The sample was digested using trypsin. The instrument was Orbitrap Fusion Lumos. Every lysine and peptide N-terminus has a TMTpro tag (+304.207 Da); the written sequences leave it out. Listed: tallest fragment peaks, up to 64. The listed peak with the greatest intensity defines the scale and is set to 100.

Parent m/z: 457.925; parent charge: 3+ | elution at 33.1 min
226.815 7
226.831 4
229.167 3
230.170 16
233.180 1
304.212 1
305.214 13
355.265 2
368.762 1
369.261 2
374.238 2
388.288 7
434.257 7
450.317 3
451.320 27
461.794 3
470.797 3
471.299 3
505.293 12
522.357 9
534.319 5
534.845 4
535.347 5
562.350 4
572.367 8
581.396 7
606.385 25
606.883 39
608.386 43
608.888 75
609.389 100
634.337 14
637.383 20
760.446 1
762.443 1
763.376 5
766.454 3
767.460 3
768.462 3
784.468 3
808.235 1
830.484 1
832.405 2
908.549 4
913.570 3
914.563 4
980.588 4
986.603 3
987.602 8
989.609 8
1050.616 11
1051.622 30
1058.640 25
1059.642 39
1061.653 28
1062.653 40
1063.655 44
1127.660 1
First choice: EAEESAK, near certain, 99%
Elemental formula: C46[13C]14H100N10[15N]4O21
Calculated mass: 1370.7539 Da
Explained intensity: 25%
Neutral mass: 1370.753 Da
Labelled peaks:
305.214  whole tag
434.257  b1
451.320  y1
505.293  b2
522.357  y2
609.389  y3
634.337  b3
763.376  b4
832.405  b5-H2O